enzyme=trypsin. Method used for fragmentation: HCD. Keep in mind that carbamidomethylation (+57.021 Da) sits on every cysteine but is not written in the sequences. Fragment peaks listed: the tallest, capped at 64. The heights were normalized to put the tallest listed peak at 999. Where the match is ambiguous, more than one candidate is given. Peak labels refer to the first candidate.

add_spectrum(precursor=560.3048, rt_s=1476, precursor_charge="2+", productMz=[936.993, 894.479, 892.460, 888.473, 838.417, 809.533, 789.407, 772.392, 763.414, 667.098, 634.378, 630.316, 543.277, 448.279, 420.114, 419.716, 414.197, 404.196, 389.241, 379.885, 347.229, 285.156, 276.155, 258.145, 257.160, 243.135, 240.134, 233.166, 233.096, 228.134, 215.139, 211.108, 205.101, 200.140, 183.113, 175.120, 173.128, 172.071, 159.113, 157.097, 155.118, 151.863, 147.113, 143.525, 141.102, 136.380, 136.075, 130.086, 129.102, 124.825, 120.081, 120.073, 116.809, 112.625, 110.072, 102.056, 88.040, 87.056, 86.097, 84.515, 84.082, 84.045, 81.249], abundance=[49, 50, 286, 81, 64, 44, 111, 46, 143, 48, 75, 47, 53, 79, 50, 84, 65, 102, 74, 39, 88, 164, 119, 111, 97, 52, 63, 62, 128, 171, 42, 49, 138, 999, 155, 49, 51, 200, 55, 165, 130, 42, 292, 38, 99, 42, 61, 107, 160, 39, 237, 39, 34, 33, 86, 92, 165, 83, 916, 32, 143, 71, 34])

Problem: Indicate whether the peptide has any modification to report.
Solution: The answer is no.

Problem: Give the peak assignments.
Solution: y1 147.113, y3 347.229, y4 448.279, y6 634.378, y7 763.414, y8 892.460, b2 228.134, y1-H2O 129.102, y1-NH3 130.086, b2-NH3 211.108, a1 87.056, a2 200.140, int(IE-CO) 215.139, int(IE) 243.135, imm(E-H2O) 84.045, imm(K-NH3) 84.082, imm(L/I) 86.097, imm(E) 102.056

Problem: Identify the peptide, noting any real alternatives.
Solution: NIEESVTTVK
How sure: probable, 90%

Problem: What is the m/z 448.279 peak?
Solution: For m/z 448.279, the assignment is y4: the last 4 residues (TTVK), charge 1+.